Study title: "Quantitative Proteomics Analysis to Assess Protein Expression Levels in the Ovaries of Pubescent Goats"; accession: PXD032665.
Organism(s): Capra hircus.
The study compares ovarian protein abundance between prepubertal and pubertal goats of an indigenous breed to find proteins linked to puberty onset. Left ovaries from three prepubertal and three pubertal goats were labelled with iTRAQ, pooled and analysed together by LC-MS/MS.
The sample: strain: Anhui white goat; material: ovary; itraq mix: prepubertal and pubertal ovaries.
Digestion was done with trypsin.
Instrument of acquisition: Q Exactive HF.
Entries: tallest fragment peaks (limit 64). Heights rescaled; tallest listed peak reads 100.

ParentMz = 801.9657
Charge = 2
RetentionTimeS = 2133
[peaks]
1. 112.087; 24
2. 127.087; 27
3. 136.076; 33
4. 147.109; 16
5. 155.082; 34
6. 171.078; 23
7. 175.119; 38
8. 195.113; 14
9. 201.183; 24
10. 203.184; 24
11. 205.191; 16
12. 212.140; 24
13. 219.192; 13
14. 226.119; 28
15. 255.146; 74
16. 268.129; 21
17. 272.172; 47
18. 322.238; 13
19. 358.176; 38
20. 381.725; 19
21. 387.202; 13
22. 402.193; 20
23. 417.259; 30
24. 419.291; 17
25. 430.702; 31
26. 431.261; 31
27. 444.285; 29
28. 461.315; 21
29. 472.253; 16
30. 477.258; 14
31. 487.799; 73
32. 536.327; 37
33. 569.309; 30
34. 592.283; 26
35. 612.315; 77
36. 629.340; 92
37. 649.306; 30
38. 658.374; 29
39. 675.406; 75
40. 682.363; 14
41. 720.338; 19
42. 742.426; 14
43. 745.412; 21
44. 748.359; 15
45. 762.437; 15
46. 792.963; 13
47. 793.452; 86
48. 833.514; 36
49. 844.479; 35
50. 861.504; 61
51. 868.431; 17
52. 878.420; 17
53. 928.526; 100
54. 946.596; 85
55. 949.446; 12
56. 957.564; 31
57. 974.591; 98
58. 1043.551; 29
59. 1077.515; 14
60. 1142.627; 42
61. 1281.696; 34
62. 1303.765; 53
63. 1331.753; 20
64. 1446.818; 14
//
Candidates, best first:
1) [+304.2054]-RVDSVIPPYPR, 0.99
Elemental formula: C66[13C]7H119N20[15N]O19
Mass error: -1.7 ppm
Share of listed intensity explained: 68%
Neutral mass: 1601.917 Da
Stretches of unproven order: P8-Y9
Assigned peaks: 928.526 y8, 974.591 b6, 629.340 y5, 793.452 precursor-NH3 2+, 946.596 a6, 612.315 y5-NH3, 675.406 b3, 255.146 y2-NH3, 487.799 b6 2+, 861.504 b5, 1303.765 a9, 272.172 y2, 1142.627 y10, 175.119 y1, 358.176 int(PPY), 536.327 b7 2+, 833.514 a5, 844.479 b5-NH3, 136.076 imm. Y, 957.564 b6-NH3, 431.261 b5 2+, 1043.551 y9, 658.374 b3-NH3, 112.087 imm. R-NH3, 461.315 b1, 745.412 b4-NH3, 1331.753 b9, 762.437 b4, 742.426 y6, 195.113 int(PP), 792.963 precursor-H2O 2+